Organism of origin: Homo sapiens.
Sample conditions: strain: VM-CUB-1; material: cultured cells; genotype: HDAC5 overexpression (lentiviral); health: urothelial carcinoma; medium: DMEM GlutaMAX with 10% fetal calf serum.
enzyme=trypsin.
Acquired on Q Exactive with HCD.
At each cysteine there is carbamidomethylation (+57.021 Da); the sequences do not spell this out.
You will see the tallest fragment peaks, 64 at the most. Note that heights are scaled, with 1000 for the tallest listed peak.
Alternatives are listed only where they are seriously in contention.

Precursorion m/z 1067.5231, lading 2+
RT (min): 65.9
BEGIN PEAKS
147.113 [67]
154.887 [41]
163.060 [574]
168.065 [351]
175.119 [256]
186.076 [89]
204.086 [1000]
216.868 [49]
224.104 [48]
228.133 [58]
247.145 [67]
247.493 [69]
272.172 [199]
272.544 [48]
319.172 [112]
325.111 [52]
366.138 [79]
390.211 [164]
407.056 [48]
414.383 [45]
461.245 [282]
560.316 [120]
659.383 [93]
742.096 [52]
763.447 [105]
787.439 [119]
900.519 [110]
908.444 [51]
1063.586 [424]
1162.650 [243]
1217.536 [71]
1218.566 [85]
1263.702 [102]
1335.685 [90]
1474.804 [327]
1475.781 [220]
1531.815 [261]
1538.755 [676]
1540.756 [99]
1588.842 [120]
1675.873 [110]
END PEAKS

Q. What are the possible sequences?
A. GPSGCSGGPNTVYLQVVAAGSR - confident

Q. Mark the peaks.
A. y1 (175.12); b3-H2O (224.10); int(QV) (228.13); y3 (319.17); y4 (390.21); y5 (461.25); y6 (560.32); y7 (659.38); y8 (787.44); y9 (900.52); y10 (1063.59); y11 (1162.65); y12 (1263.70); y14 (1474.80); y15 (1531.82); y16 (1588.84); y17 (1675.87)

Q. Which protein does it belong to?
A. Zinc phosphodiesterase ELAC protein 2 (ELAC2, Q9BQ52), residues 47 to 68.

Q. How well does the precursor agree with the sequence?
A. The deviation from the calculated m/z of 1067.5209 is +2.0 ppm.

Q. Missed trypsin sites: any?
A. Zero missed sites.

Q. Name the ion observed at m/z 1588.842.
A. The peak at m/z 1588.842 comes from y16, that is, the last 16 residues (GGPNTVYLQVVAAGSR), charge 1+.